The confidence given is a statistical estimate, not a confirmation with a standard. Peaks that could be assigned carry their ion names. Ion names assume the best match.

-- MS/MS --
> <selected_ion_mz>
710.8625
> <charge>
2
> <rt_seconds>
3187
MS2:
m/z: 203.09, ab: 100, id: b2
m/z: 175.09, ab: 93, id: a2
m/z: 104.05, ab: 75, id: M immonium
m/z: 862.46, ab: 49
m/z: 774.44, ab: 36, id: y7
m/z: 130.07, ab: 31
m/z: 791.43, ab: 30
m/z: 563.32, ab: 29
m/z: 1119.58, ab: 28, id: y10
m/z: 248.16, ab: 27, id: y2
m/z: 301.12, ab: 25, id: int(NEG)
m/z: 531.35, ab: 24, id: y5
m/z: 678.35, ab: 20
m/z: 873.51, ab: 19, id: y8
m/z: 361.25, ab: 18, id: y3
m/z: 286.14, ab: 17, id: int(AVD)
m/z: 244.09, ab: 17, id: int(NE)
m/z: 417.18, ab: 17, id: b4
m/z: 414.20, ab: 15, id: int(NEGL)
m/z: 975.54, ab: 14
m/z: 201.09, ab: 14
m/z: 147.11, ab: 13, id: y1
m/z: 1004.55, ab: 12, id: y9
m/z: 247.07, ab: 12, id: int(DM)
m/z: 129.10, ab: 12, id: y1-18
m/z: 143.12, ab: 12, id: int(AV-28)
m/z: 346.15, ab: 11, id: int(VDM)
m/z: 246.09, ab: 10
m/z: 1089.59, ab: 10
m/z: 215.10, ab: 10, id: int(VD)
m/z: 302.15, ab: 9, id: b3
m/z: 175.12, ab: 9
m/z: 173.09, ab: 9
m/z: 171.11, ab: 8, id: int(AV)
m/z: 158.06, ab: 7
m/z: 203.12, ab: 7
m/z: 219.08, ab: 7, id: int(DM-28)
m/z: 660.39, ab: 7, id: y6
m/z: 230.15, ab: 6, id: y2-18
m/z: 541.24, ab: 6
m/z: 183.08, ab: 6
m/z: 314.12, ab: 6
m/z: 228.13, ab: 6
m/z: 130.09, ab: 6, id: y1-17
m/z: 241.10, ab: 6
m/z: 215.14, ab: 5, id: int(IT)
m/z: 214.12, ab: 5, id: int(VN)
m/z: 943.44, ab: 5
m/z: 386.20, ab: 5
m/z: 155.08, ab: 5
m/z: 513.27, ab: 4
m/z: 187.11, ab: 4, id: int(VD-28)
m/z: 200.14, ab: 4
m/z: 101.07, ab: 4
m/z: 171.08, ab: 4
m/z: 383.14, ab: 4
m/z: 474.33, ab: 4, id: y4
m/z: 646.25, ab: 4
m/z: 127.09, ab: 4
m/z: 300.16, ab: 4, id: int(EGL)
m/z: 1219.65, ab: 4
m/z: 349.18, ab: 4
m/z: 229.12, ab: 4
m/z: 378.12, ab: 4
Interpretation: MAVDMVNEGLITK - firm, 99%
Molecular formula: C60H105N15O20S2
Monoisotopic mass: 1419.7102 Da
Error: +0.2 ppm
Bonds covered: 11 of 12
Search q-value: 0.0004
Protein match: Pyruvate, phosphate dikinase (HMPREF9195_01459, A0AA87NQM2)
Neutral mass: 1419.710 Da
Stretches of unproven order: M1-A2

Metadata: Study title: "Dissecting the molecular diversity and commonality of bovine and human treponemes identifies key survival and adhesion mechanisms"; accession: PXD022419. Conditions of this sample: organism: Treponema sp. T19; material: cell pellet. Proteolysis: trypsin. Instrument for these spectra: Q Exactive.